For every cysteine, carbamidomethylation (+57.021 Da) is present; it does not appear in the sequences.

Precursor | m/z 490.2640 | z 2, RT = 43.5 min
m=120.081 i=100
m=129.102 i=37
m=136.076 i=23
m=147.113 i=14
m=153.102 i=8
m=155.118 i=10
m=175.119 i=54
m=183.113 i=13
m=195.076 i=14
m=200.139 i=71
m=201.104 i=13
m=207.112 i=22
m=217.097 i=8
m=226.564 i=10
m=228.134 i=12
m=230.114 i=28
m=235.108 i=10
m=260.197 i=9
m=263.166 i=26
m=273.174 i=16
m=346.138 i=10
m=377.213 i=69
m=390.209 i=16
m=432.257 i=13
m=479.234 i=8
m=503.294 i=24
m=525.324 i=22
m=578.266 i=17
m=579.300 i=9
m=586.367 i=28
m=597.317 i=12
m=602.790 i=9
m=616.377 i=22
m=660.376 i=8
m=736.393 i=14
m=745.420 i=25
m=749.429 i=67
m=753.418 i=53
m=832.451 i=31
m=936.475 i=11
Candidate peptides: {"FSELLSQR": 0.99}
Modified residues: none; Theoretical neutral mass: 978.5134 Da; Precursor error: +0.0 ppm; Share of listed intensity explained: 33%; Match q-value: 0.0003; Species: Fervidobacterium pennivorans; Measured neutral mass: 978.513 Da; Order not fixed by the main ion series: S6-Q7
Interpreted peaks: F immonium = 120.081, y1 = 175.119, y7 = 832.451, y6 = 745.420, y4 = 503.294, y5 = 616.377, a2 = 207.112, y3 = 390.209, b2 = 235.108, b3-H2O = 346.138, b2-H2O = 217.097

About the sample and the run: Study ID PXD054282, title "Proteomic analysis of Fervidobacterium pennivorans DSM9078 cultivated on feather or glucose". The biological material was derived from Fervidobacterium pennivorans DSM 9078. Sample details: strain: DSM 9078; genome: CP003260. The peptides come from proteins digested with trypsin. Recorded on Orbitrap Exploris 480.